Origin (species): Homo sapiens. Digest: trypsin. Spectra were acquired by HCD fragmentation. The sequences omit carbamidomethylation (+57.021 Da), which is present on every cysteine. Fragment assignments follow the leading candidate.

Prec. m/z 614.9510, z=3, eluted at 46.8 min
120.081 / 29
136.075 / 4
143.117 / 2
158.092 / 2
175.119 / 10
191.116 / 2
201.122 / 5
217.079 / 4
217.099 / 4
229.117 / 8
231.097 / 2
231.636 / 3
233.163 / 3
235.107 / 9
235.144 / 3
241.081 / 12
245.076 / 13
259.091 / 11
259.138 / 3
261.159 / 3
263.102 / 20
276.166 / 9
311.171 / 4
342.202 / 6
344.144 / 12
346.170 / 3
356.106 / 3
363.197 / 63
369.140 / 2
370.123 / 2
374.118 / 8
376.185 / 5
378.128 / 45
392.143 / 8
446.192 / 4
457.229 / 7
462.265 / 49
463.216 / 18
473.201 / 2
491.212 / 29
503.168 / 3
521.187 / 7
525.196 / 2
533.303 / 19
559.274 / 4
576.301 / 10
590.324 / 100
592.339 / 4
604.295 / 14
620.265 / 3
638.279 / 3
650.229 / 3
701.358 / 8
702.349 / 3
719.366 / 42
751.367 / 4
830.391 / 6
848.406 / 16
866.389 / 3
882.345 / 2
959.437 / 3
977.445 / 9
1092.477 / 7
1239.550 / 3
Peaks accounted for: y1 at 175.119, y2 at 276.166, y3 at 363.197, y4 at 462.265, y4 2+ at 231.636, y5 at 533.303, y6 at 590.324, y7 at 719.366, y8 at 848.406, y9 at 977.445, y10 at 1092.477, y11 at 1239.550, b2 at 263.102, b3 at 378.128, b4 at 491.212, b5 at 604.295, b6 at 751.367, b7 at 866.389, y1-NH3 at 158.092, y2-NH3 at 259.138, y3-NH3 at 346.170, y7-H2O at 701.358, y8-H2O at 830.391, y9-H2O at 959.437, b4-H2O at 473.201, a2 at 235.107, a4 at 463.216, a5 at 576.301, DL-CO internal at 201.122, DL internal at 229.117, EE-CO internal at 231.097, IF-CO internal at 233.163, EE-H2O internal at 241.081, DE internal at 245.076, EE internal at 259.091, IF internal at 261.159, DLI internal at 342.202, DDL internal at 344.144, DEE-H2O internal at 356.106, DEE internal at 374.118, IFD internal at 376.185, FDE internal at 392.143, DDLI internal at 457.229, FDEE internal at 521.187, immonium F at 120.081
What it could be:
  FDDLIFDEEEGAVSTR - 0.99
Modified residues: none
Monoisotopic mass: 1841.8319 Da
Mass error: -0.4 ppm
Share of listed intensity explained: 92%
Cleavages seen: 14 of 15
Protein match: Acetyl-coenzyme A thioesterase (ACOT12, Q8WYK0)
Residues: 164-179
Protein's organism: Homo sapiens
Observed mass: 1841.831 Da